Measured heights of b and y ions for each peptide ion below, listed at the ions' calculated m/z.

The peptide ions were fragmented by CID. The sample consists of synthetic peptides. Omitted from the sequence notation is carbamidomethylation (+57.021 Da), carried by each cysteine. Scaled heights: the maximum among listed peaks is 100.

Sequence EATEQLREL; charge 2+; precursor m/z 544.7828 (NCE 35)
(201.087, 6) b2
(261.145, 18) y2
(265.668, 6) y4^2
(302.135, 6) b3
(329.698, 6) y5^2
(394.219, 12) y6^2
(414.714, 70) b7^2
(417.246, 100) y3
(431.177, 30) b4
(444.743, 52) y7^2
(479.235, 79) b8^2
(480.261, 15) y8^2
(530.330, 79) y4
(559.236, 6) b5
(658.388, 52) y5
(672.320, 15) b6
(787.431, 21) y6
(828.421, 33) b7
(888.479, 27) y7
(957.464, 12) b8
(959.516, 9) y8

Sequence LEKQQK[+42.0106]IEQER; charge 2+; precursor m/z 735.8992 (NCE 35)
(304.162, 4) y2
(371.229, 3) b3
(432.220, 16) y3
(499.287, 15) b4
(550.788, 3) y8^2
(561.263, 33) y4
(614.836, 100) y9^2
(627.346, 5) b5
(674.347, 28) y5
(679.357, 12) y10^2
(797.452, 11) b6
(844.452, 30) y6
(910.536, 14) b7
(972.511, 41) y7
(1039.578, 8) b8
(1100.569, 44) y8
(1167.637, 3) b9
(1228.664, 5) y9
(1296.679, 6) b10

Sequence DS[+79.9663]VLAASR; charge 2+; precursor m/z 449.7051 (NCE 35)
(175.119, 3) y1
(262.151, 26) y2
(283.033, 6) b2
(308.692, 2) y6^2
(333.188, 52) y3
(382.101, 11) b3
(392.192, 15) y7^2
(404.225, 100) y4
(495.185, 27) b4
(517.309, 85) y5
(566.222, 9) b5
(616.378, 12) y6
(637.259, 3) b6